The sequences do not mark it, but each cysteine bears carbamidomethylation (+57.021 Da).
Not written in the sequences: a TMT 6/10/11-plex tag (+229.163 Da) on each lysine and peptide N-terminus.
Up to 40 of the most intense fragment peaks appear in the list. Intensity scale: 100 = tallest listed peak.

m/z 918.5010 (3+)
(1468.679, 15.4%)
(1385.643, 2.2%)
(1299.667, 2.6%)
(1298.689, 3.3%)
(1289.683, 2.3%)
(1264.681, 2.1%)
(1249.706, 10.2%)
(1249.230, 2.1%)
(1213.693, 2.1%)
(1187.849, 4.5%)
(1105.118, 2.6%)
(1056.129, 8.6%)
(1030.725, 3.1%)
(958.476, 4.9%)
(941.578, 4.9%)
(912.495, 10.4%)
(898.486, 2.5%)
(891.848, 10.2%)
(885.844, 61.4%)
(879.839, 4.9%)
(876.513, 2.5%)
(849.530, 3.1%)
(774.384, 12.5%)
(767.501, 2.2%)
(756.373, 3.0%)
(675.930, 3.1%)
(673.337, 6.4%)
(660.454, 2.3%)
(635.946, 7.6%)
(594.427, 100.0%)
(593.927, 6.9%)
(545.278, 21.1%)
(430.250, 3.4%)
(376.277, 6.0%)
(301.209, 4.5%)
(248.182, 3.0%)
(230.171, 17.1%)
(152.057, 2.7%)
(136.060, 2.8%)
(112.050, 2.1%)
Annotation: 376.277 is y1, 1187.849 is y4, 594.427 is y4++, 1105.118 is y14++, 301.209 is b1, 430.250 is b2, 545.278 is b3, 673.337 is b5, 774.384 is b6, 958.476 is b8, 1385.643 is b12, 635.946 is y5-H3PO4++, 675.930 is y5-H2O++, 849.530 is y9-H3PO4++, 941.578 is y11-H3PO4++, 1056.129 is y14-H3PO4++, 756.373 is b6-H2O, 1468.679 is b13-H3PO4, 885.844 is precursor-H3PO4+++, 912.495 is precursor-H2O+++, 230.171 is intact tag
ID: AEDGATPSPSNET[Phospho]PKKK, confident, 98%
Modifications: phosphorylation on T13
Elemental formula: C105[13C]16H202N25[15N]4O40P
Explained intensity: 81%
Taxon: Homo sapiens
Precursor neutral mass: 2752.481 Da
Stretches of unproven order: G4-A5, P7-S8, P9-E12, P14-K16

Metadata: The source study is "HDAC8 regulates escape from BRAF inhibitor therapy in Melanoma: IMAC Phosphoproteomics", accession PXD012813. The sample material stems from Homo sapiens. Cells lysed in RIPA buffer, 10 mg protein digested, TMT labelled; phosphotyrosine peptides immunoprecipitated (pY1000), flow-through enriched for pS/pT peptides by IMAC magnetic beads; LC-MS/MS on Q Exactive. The instrument used was Q Exactive.